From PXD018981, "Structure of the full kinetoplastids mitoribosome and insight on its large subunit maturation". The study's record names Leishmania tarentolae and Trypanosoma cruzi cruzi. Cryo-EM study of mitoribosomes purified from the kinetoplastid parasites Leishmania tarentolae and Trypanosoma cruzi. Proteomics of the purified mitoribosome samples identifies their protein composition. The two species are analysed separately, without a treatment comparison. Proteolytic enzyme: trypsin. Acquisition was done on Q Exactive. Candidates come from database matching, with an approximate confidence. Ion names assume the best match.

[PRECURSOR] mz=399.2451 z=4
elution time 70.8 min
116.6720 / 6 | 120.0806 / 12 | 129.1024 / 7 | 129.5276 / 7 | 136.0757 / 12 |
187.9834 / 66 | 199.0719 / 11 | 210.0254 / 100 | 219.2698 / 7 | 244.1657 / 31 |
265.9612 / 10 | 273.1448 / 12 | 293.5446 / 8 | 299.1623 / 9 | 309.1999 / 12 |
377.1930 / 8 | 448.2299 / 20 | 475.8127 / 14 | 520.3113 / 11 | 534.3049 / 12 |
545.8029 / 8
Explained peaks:
244.17 → y2
475.81 → y9++
377.19 → b3
448.23 → b4
273.14 → b5++
534.30 → b10++
129.10 → y1-H2O
136.08 → imm. Y
Sequence: YRGAPVARPVVALPK (90%)
Mods: none
Molecular formula: C74H124N22O17
Calculated mass: 1592.9515 Da
Mass error: -0.1 ppm
Matched intensity: 31%
Backbone bonds with an ion: 6 of 14